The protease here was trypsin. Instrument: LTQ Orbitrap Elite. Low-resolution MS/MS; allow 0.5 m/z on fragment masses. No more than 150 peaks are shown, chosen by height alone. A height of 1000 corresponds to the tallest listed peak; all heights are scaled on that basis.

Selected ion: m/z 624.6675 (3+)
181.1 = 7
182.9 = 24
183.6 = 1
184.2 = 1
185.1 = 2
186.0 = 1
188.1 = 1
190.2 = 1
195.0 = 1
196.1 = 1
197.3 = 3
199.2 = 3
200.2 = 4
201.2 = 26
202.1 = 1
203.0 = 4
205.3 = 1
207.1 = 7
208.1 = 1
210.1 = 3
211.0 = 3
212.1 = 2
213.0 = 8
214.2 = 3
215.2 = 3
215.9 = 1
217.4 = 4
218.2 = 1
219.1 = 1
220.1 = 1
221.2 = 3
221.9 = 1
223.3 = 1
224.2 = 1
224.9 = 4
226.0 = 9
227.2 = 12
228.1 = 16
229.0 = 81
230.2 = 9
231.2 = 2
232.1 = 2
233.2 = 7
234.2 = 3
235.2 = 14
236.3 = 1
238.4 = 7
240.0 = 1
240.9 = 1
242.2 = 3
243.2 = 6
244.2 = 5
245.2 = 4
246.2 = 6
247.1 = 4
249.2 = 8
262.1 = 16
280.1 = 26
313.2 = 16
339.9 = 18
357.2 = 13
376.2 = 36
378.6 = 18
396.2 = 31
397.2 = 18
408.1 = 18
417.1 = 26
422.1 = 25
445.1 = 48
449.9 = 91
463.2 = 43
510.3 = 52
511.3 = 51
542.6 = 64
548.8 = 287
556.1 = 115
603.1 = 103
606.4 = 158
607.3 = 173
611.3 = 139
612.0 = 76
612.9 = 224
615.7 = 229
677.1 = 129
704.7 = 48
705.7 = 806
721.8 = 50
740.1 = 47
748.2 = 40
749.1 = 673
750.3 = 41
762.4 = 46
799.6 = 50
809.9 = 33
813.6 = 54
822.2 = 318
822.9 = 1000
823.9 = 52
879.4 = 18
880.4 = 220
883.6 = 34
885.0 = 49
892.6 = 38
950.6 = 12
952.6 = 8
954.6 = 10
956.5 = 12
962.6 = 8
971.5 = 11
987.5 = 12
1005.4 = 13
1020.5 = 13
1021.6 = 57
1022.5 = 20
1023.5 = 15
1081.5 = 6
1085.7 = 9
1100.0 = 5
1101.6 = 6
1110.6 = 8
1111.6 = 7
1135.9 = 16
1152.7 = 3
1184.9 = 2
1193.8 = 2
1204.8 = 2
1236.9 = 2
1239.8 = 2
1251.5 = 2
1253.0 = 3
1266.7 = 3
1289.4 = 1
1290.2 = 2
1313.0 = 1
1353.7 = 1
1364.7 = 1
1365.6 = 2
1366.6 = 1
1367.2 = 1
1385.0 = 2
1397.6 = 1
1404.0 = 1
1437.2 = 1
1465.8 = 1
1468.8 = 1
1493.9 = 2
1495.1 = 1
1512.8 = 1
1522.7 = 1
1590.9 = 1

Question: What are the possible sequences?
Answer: LDFSGIEPDIK(+4)PFEEK(+4) - 99%

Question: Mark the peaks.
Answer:
* 201.2 = a2
* 229.0 = b2
* 280.1 = y2
* 376.2 = b3
* 445.1 = b4-H2O
* 449.9 = y7++
* 463.2 = b4
* 548.8 = y14+++
* 556.1 = y9++
* 611.3 = y10-H2O++
* 677.1 = y11++
* 705.7 = y12++
* 740.1 = y13-H2O++
* 749.1 = y13++
* 762.4 = b7
* 813.6 = y14-H2O++
* 822.9 = y14++
* 880.4 = y15++ or y7-H2O

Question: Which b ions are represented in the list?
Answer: b2, b3, b4 and b7.

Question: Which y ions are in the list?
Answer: y2, y7, y9, y11, y12, y13 and y14.

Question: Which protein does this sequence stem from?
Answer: Dedicator of cytokinesis protein 11 (DOCK11, Q5JSL3), residues 347 to 362.